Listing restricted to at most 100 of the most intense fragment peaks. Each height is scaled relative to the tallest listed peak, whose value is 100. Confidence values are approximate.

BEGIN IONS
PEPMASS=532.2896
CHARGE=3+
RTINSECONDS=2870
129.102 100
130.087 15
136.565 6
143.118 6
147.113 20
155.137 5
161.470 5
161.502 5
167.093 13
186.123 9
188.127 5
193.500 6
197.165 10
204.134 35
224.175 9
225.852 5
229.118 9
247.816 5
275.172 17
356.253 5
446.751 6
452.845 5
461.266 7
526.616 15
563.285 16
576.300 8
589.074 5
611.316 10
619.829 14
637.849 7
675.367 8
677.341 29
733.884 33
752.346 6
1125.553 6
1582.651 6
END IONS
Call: KLDLANAH[+57.0215]VDSVAGK
Certainty: 70%
Observed mass: 1593.847 Da
Interpreted peaks: 147.11: y_1, 204.13: y_2, 275.17: y_3, 576.30: y_6, 675.37: y_7, 563.29: y_11++, 619.83: y_12++, 677.34: y_13++, 733.88: y_14++, 611.32: b_11++, 129.10: y_1-H2O, 130.09: y_1-NH3, 186.12: y_2-H2O, 224.18: b_2-H2O, 526.62: parent-NH3+++, 229.12: int. LD

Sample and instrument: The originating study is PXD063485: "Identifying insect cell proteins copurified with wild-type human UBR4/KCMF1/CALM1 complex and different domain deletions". Organism(s): Trichoplusia ni. The sample: strain: High Five cells; material: purified recombinant human UBR4/KCMF1/CALM1 complex with copurified insect proteins; extract: HisTrap affinity and size-exclusion purification. Proteins were proteolysed with trypsin. Note that the data were acquired on Orbitrap Exploris 480 with HCD fragmentation.